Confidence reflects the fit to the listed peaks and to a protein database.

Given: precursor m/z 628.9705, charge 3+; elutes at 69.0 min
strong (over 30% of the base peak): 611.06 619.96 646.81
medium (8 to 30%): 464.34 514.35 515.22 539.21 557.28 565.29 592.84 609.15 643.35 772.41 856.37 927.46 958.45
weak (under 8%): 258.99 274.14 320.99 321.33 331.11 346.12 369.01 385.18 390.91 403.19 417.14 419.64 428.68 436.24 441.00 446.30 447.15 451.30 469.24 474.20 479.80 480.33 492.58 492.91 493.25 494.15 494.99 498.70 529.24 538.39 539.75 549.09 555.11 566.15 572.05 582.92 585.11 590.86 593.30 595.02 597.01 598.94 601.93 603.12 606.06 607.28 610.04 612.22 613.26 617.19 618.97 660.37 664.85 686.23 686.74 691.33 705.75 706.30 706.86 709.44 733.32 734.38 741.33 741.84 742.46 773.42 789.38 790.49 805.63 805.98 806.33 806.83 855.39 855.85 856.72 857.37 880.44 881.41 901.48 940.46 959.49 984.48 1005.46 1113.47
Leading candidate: (tmtpro)-MDASFAGEEEPELR (probable)
Modified residues: a TMTpro tag on the N-terminus | Theoretical neutral mass: 1883.8896 Da | Mass error: +0.0 ppm | Matched intensity: 20% | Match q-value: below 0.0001 | Protein match: Hypothetical ATP-binding protein UPF0042, contains P-loop (KY5_1875c, A0A291Q5Y4) | Location: 177-190 | Residues the ladder does not order: D2-S4, F5-A6, P11-R14
Peaks accounted for:
mz,ion
514.35,y4
557.28,b8++
464.34,b6++
958.45,y8
643.35,y5
772.41,y6
927.46,b6
856.37,b5 or b13++
709.44,b4
984.48,b7
691.33,b4-H2O
901.48,y7
1113.47,b8
959.49,y8 13C
436.24,b1
773.42,y6 13C

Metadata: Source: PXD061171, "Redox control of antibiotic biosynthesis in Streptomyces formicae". Species sampled: Streptomyces formicae. The sample: material: whole-cell biomass; medium: SFM agar; time: 5 days growth. Digestion was done with trypsin. Data were collected with CID fragmentation on Orbitrap Eclipse. Fragment m/z values are accurate only to about 0.5.